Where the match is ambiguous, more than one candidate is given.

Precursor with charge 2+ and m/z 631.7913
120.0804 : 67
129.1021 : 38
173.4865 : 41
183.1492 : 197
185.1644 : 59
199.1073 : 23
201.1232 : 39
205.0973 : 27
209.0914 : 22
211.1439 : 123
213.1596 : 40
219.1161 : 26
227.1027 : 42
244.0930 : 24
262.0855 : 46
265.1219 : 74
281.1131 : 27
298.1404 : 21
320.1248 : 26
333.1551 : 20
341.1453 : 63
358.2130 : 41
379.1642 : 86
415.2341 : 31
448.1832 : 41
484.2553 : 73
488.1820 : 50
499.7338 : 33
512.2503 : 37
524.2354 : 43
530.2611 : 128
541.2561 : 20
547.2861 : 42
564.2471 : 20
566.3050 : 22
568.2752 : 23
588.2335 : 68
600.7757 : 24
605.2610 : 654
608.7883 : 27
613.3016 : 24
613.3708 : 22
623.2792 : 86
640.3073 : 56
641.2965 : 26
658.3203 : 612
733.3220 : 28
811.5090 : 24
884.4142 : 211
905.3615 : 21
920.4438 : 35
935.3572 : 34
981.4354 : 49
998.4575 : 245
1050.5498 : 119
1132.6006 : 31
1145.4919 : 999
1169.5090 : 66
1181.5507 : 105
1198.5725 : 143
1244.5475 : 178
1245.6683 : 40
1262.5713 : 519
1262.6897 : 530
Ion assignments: 265.1219 is y2, 379.1642 is y3, 605.2610 is y5, 733.3220 is y6, 905.3615 is y8, 211.1439 is b2, 358.2130 is b3, 415.2341 is b4, 530.2611 is b5, 658.3203 is b6, 884.4142 is b8, 998.4575 is b9, 1145.4919 is b10, 201.1232 is y2-CH4SO, 588.2335 is y5-NH3, 512.2503 is b5-H2O, 640.3073 is b6-H2O, 641.2965 is b6-NH3, 981.4354 is b9-NH3, 183.1492 is a2, 623.2792 is prec-NH3²⁺, 1262.5713 is prec, 199.1073 is internal-PE-CO, 205.0973 is internal-FG, 209.0914 is internal-PE-H2O, 227.1027 is internal-PE, 244.0930 is internal-DQ, 262.0855 is internal-NM(+15.99), 320.1248 is internal-FGD, 341.1453 is internal-DQP, 448.1832 is internal-FGDQ, 488.1820 is internal-PENM(+15.99), 120.0804 is Imm-F
Call: PLFGDQPENM(+15.99)V, near certain
Molecular formula: C55H83N13O19S; Mass error: +2.5 ppm; Matched intensity: 71%; Bonds covered: 8 of 10; Species: Homo sapiens; Order not shown by the fragments: P1-L2, P7-E8

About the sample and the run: Taxonomy: Homo sapiens. Sample details: run type: fraction series; strain: SK-N-MC expressing HLA-A*02:01; material: cells; health: Ewing sarcoma; treatment: untreated; extract: HLA class I peptides (bb7.2 immunoprecipitation); fraction: 4. Keep in mind that nobody digested this sample with a protease before measuring it. Source instrument: Orbitrap Fusion.